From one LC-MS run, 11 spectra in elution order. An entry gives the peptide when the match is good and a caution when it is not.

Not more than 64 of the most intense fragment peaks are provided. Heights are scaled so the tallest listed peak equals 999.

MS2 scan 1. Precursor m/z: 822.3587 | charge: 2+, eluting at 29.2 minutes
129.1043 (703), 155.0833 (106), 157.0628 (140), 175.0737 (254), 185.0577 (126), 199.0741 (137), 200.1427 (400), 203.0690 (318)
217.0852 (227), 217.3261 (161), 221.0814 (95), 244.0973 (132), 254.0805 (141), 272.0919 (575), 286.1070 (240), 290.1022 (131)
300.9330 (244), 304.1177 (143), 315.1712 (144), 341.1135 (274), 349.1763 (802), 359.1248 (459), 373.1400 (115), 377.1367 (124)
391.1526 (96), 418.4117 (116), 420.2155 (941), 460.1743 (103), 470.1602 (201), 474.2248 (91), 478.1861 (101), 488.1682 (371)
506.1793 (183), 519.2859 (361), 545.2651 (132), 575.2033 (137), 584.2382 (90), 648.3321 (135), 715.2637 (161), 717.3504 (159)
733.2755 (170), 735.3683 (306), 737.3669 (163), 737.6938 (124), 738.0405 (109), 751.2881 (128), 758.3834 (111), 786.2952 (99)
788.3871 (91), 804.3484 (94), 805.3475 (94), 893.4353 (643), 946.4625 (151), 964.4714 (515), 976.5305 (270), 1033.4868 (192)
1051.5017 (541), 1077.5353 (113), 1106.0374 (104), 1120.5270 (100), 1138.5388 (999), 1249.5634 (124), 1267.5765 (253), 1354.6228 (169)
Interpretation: DSSSESSAASSEVAKDS
ID confidence: very high
Also possible: nothing close
Monoisotopic mass: 1642.6806 Da | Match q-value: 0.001 | Protein: Extracellular electron transfer flavoprotein PplA (pplA, A0AAW9K6Z1) | Protein positions: 31-47 | Taxon: Carnobacterium maltaromaticum | Order not fixed by the main ion series: D1-S2, A9-S10, D16-S17
Peak identities:
* 221.0814 = y2 +DS
* 349.1763 = y3 +K
* 420.2155 = y4 +A
* 519.2859 = y5 +V
* 648.3321 = y6 +E
* 735.3683 = y7 +S
* 893.4353 = y9 +AS
* 964.4714 = y10 +A
* 1051.5017 = y11 +S
* 1138.5388 = y12 +S
* 1267.5765 = y13 +E
* 1354.6228 = y14 +S
* 203.0690 = b2 +DS
* 290.1022 = b3 +S
* 377.1367 = b4 +S
* 506.1793 = b5 +E
* 751.2881 = b8 +SSA
* 717.3504 = y7-H2O
* 946.4625 = y10-H2O
* 474.2248 = y10-NH3²⁺
* 1033.4868 = y11-H2O
* 1120.5270 = y12-H2O
* 1249.5634 = y13-H2O
* 185.0577 = b2-H2O
* 272.0919 = b3-H2O
* 359.1248 = b4-H2O
* 488.1682 = b5-H2O
* 575.2033 = b6-H2O
* 733.2755 = b8-H2O
* 175.0737 = a2
* 478.1861 = a5
* 199.0741 = internal SE-H2O
* 200.1427 = internal AK
* 217.0852 = internal SE
* 286.1070 = internal SSE-H2O
* 304.1177 = internal SSE
* 315.1712 = internal AKD
* 391.1526 = internal SSSE

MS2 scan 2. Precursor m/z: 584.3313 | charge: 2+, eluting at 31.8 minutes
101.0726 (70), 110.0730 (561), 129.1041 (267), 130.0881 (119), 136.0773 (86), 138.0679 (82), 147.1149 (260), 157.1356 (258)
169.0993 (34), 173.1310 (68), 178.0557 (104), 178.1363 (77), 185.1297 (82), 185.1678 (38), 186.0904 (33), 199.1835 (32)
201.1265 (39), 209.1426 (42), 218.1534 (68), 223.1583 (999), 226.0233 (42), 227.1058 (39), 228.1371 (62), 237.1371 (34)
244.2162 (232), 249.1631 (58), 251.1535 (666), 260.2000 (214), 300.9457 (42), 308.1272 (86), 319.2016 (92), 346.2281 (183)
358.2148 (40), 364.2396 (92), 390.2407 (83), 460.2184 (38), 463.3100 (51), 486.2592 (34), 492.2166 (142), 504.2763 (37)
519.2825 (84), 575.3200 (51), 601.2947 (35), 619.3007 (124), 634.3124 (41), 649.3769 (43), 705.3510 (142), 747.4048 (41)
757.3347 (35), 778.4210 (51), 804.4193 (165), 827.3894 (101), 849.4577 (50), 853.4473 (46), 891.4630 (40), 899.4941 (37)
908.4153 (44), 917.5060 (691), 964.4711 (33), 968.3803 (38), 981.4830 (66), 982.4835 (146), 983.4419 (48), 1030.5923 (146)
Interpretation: HILVADEATAK
ID confidence: very high
Also possible: nothing close
Monoisotopic mass: 1166.6295 Da | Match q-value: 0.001 | Protein: Foldase protein PrsA (prsA, A0AAW9K647) | Protein positions: 143-153 | Taxon: Carnobacterium maltaromaticum | Order not fixed by the main ion series: none
Peak identities:
* 147.1149 = y1 +K
* 218.1534 = y2 +A
* 319.2016 = y3 +T
* 390.2407 = y4 +A
* 519.2825 = y5 +E
* 634.3124 = y6 +D
* 705.3510 = y7 +A
* 804.4193 = y8 +V
* 917.5060 = y9 +L
* 1030.5923 = y10 +I
* 251.1535 = b2 +HI
* 364.2396 = b3 +L
* 463.3100 = b4 +V
* 649.3769 = b6 +AD
* 778.4210 = b7 +E
* 849.4577 = b8 +A
* 129.1041 = y1-H2O
* 130.0881 = y1-NH3
* 201.1265 = y2-NH3
* 899.4941 = y9-H2O
* 346.2281 = b3-H2O
* 223.1583 = a2
* 575.3200 = precursor-H2O²⁺
* 110.0730 = immonium H

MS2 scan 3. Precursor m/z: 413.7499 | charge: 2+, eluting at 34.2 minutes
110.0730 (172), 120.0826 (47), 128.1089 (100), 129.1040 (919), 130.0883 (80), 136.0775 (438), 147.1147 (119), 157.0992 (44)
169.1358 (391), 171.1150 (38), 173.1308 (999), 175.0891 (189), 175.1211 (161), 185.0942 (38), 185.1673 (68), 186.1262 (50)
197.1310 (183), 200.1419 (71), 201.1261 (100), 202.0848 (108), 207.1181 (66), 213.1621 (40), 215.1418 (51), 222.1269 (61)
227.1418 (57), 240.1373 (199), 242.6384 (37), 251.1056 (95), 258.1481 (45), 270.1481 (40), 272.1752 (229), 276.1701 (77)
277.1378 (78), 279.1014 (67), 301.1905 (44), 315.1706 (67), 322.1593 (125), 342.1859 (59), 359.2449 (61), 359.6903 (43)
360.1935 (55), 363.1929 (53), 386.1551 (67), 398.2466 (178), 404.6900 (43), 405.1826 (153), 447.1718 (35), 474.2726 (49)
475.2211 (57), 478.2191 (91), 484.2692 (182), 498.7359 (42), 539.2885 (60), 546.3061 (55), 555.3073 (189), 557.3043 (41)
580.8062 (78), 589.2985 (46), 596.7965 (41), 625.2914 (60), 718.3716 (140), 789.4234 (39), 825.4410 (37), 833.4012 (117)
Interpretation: SNLIPPGK as its M+1 isotope
ID confidence: moderate
Also possible: nothing close
Peak identities:
* 147.1147 = y1 +K
* 301.1905 = y3 +PG
* 398.2466 = y4 +P
* 202.0848 = b2 +SN
* 315.1706 = b3 +L
* 129.1040 = y1-H2O
* 130.0883 = y1-NH3
* 186.1262 = y2-H2O

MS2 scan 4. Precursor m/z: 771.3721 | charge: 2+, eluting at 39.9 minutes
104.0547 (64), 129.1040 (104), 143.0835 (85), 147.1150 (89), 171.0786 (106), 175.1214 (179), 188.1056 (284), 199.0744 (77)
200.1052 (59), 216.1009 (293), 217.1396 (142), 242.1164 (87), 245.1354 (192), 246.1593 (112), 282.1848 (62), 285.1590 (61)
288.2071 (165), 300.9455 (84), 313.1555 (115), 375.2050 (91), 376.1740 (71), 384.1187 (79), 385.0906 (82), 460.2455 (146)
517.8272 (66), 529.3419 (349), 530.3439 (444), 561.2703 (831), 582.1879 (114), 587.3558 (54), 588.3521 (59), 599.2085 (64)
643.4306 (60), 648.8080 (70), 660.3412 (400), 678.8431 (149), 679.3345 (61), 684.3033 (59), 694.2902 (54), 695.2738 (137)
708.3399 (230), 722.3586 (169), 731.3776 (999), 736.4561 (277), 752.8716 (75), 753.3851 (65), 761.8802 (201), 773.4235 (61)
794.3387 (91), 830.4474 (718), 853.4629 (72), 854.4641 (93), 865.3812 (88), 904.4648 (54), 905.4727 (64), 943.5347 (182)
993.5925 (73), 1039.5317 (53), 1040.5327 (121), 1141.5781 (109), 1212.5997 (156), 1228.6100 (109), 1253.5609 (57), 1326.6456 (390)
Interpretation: NTNN[-17.0265]GDIVAVGEEAR
ID confidence: moderate
Also possible: NTN[-17.0265]NGDIVAVGEEAR (very low)
Localization is not certain.
Peak identities (first sequence):
* 175.1214 = y1 +R
* 246.1593 = y2 +A
* 375.2050 = y3 +E
* 561.2703 = y5 +GE
* 660.3412 = y6 +V
* 731.3776 = y7 +A
* 830.4474 = y8 +V
* 943.5347 = y9 +I
* 1212.5997 = y12 +N[-17.0265]GD
* 1326.6456 = y13 +N
* 216.1009 = b2 +NT
* 599.2085 = b6
* 199.0744 = b2-NH3
* 582.1879 = b6-NH3
* 694.2902 = b7-H2O
* 695.2738 = b7-NH3
* 794.3387 = b8-NH3
* 865.3812 = b9-NH3
* 188.1056 = a2
* 384.1187 = internal NN[-17.0265]GD

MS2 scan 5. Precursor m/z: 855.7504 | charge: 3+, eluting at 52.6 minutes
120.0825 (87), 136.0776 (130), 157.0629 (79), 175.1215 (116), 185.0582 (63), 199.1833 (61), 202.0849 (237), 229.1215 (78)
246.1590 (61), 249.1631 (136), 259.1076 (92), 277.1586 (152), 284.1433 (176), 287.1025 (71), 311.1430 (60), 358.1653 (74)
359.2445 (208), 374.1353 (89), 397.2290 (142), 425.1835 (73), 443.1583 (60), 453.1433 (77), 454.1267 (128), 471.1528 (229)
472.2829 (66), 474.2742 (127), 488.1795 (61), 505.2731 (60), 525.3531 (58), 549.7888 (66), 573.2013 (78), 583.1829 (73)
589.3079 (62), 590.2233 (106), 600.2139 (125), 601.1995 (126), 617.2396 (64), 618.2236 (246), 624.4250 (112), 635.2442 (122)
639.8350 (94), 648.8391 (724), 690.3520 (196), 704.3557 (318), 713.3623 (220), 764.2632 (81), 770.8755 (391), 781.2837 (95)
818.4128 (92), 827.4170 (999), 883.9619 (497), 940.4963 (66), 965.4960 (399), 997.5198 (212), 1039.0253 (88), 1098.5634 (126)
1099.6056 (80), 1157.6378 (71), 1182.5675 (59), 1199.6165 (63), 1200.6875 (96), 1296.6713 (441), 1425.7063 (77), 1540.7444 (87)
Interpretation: SNGDNFYILDEPTTGLHTDDIAR as its M+1 isotope
ID confidence: very high
Also possible: nothing close
Monoisotopic mass: 2563.1827 Da | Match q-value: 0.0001 | Protein: UvrABC system protein A (uvrA, A0AAW9JU16) | Protein positions: 846-868 | Taxon: Carnobacterium maltaromaticum | Order not fixed by the main ion series: S1-N2
Peak identities:
* 175.1215 = y1 +R
* 246.1590 = y2 +A
* 359.2445 = y3 +I
* 474.2742 = y4 +D
* 589.3079 = y5 +D
* 690.3520 = y6 +T
* 827.4170 = y7 +H
* 940.4963 = y8 +L
* 997.5198 = y9 +G
* 1098.5634 = y10 +T
* 549.7888 = y10²⁺
* 1199.6165 = y11 +T
* 1296.6713 = y12 +P
* 648.8391 = y12²⁺
* 1425.7063 = y13 +E
* 713.3623 = y13²⁺
* 1540.7444 = y14 +D
* 770.8755 = y14²⁺
* 883.9619 = y16²⁺ +IL
* 965.4960 = y17²⁺ +Y
* 1039.0253 = y18²⁺ +F
* 202.0849 = b2 +SN
* 259.1076 = b3 +G
* 374.1353 = b4 +D
* 488.1795 = b5 +N
* 635.2442 = b6 +F
* 639.8350 = y12-H2O²⁺
* 704.3557 = y13-H2O²⁺
* 818.4128 = y15-H2O²⁺
* 185.0582 = b2-NH3
* 471.1528 = b5-NH3
* 617.2396 = b6-H2O
* 618.2236 = b6-NH3
* 781.2837 = b7-NH3
* 229.1215 = internal LD
* 249.1631 = internal YI-CO
* 277.1586 = internal YI
* 287.1025 = internal NGD
* 311.1430 = internal FY
* 358.1653 = internal LDE
* 505.2731 = internal YILD
* 120.0825 = immonium F
* 136.0776 = immonium Y

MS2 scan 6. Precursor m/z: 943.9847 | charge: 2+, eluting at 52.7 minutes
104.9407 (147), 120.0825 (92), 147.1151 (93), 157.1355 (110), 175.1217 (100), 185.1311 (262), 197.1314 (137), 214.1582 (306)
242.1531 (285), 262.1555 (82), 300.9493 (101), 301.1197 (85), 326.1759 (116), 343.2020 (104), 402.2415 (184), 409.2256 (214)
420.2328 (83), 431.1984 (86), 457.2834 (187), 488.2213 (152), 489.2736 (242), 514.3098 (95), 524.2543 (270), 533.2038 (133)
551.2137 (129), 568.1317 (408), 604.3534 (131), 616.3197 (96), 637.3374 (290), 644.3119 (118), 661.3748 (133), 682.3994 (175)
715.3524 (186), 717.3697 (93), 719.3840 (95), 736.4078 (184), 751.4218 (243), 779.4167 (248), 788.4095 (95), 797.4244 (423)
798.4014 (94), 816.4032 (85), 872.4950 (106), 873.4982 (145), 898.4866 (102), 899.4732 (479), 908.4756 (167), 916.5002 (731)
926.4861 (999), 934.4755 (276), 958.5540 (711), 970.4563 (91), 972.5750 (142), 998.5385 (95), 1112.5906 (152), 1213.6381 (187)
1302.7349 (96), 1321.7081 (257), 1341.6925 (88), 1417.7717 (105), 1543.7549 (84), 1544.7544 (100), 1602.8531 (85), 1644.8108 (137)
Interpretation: QLTSDQTNVYVIDFSR as its M+1 isotope
ID confidence: very high
Also possible: nothing close
Monoisotopic mass: 1884.9218 Da | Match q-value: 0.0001 | Protein: Phosphoribosyltransferase family protein (RAK27_13170, A0AAW9JVH8) | Protein positions: 434-449 | Taxon: Carnobacterium maltaromaticum | Order not fixed by the main ion series: Q1-L2, S4-D5
Peak identities:
* 175.1217 = y1 +R
* 262.1555 = y2 +S
* 409.2256 = y3 +F
* 524.2543 = y4 +D
* 637.3374 = y5 +I
* 736.4078 = y6 +V
* 899.4732 = y7 +Y
* 998.5385 = y8 +V
* 1112.5906 = y9 +N
* 1213.6381 = y10 +T
* 1341.6925 = y11 +Q
* 1543.7549 = y13 +SD
* 1644.8108 = y14 +T
* 242.1531 = b2 +QL
* 343.2020 = b3 +T
* 719.3840 = y6-NH3
* 326.1759 = b3-NH3
* 970.4563 = b9-NH3
* 214.1582 = a2
* 934.4755 = precursor-H2O²⁺
* 120.0825 = immonium F
* 1544.7544 = y13 iso1

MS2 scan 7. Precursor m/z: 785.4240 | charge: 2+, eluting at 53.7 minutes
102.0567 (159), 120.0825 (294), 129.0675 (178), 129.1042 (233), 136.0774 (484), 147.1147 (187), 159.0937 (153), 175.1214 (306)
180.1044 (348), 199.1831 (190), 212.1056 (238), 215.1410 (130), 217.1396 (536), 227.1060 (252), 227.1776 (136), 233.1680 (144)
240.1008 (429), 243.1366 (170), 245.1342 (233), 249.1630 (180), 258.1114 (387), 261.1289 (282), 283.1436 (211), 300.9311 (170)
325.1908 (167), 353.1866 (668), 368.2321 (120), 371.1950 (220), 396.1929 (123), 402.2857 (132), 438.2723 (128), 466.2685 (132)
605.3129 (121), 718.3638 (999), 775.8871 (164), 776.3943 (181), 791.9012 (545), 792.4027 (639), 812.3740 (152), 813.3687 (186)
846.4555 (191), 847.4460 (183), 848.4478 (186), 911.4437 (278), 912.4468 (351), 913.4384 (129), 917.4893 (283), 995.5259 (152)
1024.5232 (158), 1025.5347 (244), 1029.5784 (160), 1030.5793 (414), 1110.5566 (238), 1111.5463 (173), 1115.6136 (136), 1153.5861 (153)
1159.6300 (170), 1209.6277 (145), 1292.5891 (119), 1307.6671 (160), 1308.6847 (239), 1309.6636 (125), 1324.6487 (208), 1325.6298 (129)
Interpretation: PNAQELAEIAVESAK
ID confidence: moderate
Also possible: nothing close
Peak identities:
* 147.1147 = y1 +K
* 846.4555 = y8
* 917.4893 = y9 +A
* 1030.5793 = y10 +L
* 1159.6300 = y11 +E
* 212.1056 = b2 +PN
* 283.1436 = b3 +A
* 129.1042 = y1-H2O
* 776.3943 = precursor-H2O²⁺
* 102.0567 = immonium E

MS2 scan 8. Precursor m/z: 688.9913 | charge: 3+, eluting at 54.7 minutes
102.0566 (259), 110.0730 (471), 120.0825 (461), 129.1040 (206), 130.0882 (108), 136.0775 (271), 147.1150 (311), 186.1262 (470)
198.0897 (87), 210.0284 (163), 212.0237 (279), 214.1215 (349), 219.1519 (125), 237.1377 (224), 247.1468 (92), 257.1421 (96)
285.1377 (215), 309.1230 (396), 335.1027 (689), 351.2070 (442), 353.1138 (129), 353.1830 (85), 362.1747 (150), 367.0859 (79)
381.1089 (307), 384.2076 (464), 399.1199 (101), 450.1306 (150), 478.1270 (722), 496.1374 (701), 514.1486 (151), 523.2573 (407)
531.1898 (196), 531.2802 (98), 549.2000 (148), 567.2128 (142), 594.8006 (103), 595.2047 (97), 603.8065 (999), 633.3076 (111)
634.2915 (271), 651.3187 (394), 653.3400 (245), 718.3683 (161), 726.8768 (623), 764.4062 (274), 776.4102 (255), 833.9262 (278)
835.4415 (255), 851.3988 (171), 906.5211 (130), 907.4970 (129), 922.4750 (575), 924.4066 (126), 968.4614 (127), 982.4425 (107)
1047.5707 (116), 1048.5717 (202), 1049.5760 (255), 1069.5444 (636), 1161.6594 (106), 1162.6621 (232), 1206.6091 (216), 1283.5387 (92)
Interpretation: EN[-17.0265]GDDVFVHFSAIQGDGFK
ID confidence: moderate
Also possible: nothing close
Peak identities:
* 147.1150 = y1 +K
* 351.2070 = y3 +GF
* 523.2573 = y5 +GD
* 651.3187 = y6 +Q
* 764.4062 = y7 +I
* 835.4415 = y8 +A
* 922.4750 = y9 +S
* 1069.5444 = y10 +F
* 1206.6091 = y11 +H
* 603.8065 = y11²⁺
* 653.3400 = y12²⁺ +V
* 726.8768 = y13²⁺ +F
* 776.4102 = y14²⁺ +V
* 833.9262 = y15²⁺ +D
* 968.4614 = y18²⁺ +N[-17.0265]GD
* 399.1199 = b4
* 514.1486 = b5 +D
* 129.1040 = y1-H2O
* 130.0882 = y1-NH3
* 633.3076 = y6-H2O
* 634.2915 = y6-NH3
* 594.8006 = y11-H2O²⁺
* 718.3683 = y13-NH3²⁺
* 381.1089 = b4-H2O
* 496.1374 = b5-H2O
* 595.2047 = b6-H2O
* 1283.5387 = b12-H2O
* 102.0566 = a1
* 219.1519 = internal VF-CO
* 237.1377 = internal VH
* 247.1468 = internal VF
* 257.1421 = internal HF-CO
* 285.1377 = internal HF
* 362.1747 = internal DVF
* 384.2076 = internal FVH
* 531.2802 = internal FVHF
* 110.0730 = immonium H
* 120.0825 = immonium F

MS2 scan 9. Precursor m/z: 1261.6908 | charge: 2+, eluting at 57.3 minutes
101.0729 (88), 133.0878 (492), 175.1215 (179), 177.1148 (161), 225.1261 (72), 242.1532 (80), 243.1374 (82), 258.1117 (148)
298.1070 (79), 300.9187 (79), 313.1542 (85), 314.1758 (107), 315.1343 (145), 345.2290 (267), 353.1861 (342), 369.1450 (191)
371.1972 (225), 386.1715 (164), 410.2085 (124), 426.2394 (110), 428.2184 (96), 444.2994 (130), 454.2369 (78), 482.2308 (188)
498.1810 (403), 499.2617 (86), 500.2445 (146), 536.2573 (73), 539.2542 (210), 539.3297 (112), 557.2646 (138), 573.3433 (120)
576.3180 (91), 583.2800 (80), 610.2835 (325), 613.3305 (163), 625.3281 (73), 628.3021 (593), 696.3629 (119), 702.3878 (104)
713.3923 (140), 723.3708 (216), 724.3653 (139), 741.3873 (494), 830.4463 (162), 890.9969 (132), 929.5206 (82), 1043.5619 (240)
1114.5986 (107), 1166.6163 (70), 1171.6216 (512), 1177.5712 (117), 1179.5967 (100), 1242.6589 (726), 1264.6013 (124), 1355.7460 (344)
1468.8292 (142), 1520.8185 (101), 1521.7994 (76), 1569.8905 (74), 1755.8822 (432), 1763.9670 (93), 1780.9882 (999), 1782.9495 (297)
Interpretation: ELKGEALPNTLIAGANVQEEVGLR as its M+1 isotope
ID confidence: high
Also possible: nothing close
Monoisotopic mass: 2520.3548 Da | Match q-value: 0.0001 | Protein: Glutamyl aminopeptidase (pepA, A0AAW9KAD4) | Protein positions: 196-219 | Taxon: Carnobacterium maltaromaticum | Order not fixed by the main ion series: E1-L2, K3-L7, P8-N9, G22-L23
Peak identities:
* 175.1215 = y1 +R
* 345.2290 = y3 +GL
* 444.2994 = y4 +V
* 573.3433 = y5 +E
* 702.3878 = y6 +E
* 830.4463 = y7 +Q
* 929.5206 = y8 +V
* 1043.5619 = y9 +N
* 1114.5986 = y10 +A
* 1171.6216 = y11 +G
* 1242.6589 = y12 +A
* 1355.7460 = y13 +I
* 1468.8292 = y14 +L
* 1569.8905 = y15 +T
* 1780.9882 = y17 +PN
* 890.9969 = y17²⁺
* 243.1374 = b2 +EL
* 1763.9670 = y17-NH3
* 225.1261 = b2-H2O
* 242.1532 = internal IAG
* 258.1117 = internal GEA
* 313.1542 = internal PNT
* 314.1758 = internal EAL
* 371.1972 = internal GEAL
* 426.2394 = internal LPNT
* 539.3297 = internal PNTLI
* 101.0729 = immonium Q

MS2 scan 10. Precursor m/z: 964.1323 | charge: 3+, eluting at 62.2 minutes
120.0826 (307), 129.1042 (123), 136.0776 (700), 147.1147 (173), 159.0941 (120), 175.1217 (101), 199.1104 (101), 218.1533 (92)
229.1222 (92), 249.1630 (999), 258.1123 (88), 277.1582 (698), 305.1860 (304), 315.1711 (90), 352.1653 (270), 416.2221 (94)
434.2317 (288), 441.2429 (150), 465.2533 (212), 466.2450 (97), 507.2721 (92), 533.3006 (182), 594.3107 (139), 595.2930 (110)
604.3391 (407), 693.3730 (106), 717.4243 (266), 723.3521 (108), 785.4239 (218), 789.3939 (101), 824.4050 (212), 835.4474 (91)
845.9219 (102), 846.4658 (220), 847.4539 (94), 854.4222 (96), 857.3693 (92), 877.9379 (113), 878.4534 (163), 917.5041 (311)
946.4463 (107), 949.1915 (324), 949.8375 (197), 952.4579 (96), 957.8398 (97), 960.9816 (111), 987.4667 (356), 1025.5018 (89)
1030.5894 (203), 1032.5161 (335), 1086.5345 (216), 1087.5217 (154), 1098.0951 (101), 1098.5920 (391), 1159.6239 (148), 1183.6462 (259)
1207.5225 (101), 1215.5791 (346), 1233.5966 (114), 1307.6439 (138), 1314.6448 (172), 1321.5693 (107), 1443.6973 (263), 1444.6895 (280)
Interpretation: YLFSDC[+57.0215]AINVNPNAQELAEIAVESAK + an aluminium ion in place of three protons (+23.958 Da) (site open)
ID confidence: high
Also possible: nothing close
Peak identities:
* 147.1147 = y1 +K
* 218.1533 = y2 +A
* 305.1860 = y3 +S
* 434.2317 = y4 +E
* 533.3006 = y5 +V
* 604.3391 = y6 +A
* 717.4243 = y7 +I
* 846.4658 = y8 +E
* 917.5041 = y9 +A
* 1030.5894 = y10 +L
* 1159.6239 = y11 +E
* 785.4239 = y15²⁺
* 277.1582 = b2 +YL
* 1207.5225 = b10
* 1321.5693 = b11 +N
* 129.1042 = y1-H2O
* 416.2221 = y4-H2O
* 249.1630 = a2
* 229.1222 = internal VE
* 258.1123 = internal QE
* 120.0826 = immonium F
* 136.0776 = immonium Y

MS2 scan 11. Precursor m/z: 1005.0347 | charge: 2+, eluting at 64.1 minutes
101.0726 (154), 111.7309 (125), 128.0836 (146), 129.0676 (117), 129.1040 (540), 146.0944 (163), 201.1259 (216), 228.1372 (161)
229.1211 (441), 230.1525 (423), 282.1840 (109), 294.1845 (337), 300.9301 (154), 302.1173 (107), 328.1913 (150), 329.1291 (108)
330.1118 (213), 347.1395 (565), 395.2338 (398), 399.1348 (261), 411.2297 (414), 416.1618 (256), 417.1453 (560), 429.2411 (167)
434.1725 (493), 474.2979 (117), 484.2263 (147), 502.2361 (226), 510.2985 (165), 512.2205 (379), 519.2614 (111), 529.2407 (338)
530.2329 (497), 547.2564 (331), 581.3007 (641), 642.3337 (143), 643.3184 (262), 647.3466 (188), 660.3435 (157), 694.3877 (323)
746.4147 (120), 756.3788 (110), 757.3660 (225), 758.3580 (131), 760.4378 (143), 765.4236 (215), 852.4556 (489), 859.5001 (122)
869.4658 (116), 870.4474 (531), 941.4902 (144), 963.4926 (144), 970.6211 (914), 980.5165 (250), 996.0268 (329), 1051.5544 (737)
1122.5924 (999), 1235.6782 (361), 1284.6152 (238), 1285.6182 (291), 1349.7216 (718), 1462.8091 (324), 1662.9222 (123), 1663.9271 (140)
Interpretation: QW[+31.9898]SLLNLAAQSALGETKF
ID confidence: high
Also possible: nothing close
Monoisotopic mass: 2008.0266 Da | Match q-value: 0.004 | Protein: FAD-dependent oxidoreductase (RAK27_10280, A0AAW9K4C9) | Protein positions: 435-452 | Taxon: Carnobacterium maltaromaticum | Order not fixed by the main ion series: Q1-W2, G14-E15, K17-F18
Peak identities:
* 294.1845 = y2 +KF
* 395.2338 = y3 +T
* 581.3007 = y5 +GE
* 694.3877 = y6 +L
* 765.4236 = y7 +A
* 852.4556 = y8 +S
* 980.5165 = y9 +Q
* 1051.5544 = y10 +A
* 1122.5924 = y11 +A
* 1235.6782 = y12 +L
* 1349.7216 = y13 +N
* 1462.8091 = y14 +L
* 1662.9222 = y16 +SL
* 347.1395 = b2 +QW[+31.9898]
* 434.1725 = b3 +S
* 547.2564 = b4 +L
* 660.3435 = b5 +L
* 963.4926 = y9-NH3
* 329.1291 = b2-H2O
* 330.1118 = b2-NH3
* 416.1618 = b3-H2O
* 417.1453 = b3-NH3
* 530.2329 = b4-NH3
* 642.3337 = b5-H2O
* 643.3184 = b5-NH3
* 756.3788 = b6-H2O
* 757.3660 = b6-NH3
* 869.4658 = b7-H2O
* 870.4474 = b7-NH3
* 941.4902 = b8-NH3
* 101.0726 = a1
* 519.2614 = a4
* 996.0268 = precursor-H2O²⁺
* 201.1259 = internal SL
* 228.1372 = internal LN
* 230.1525 = internal TK
* 1663.9271 = y16 iso1

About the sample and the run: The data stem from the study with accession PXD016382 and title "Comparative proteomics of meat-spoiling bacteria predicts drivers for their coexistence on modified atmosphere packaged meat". Protease used: trypsin. Instrument = Q Exactive HF-X; fragmentation = HCD.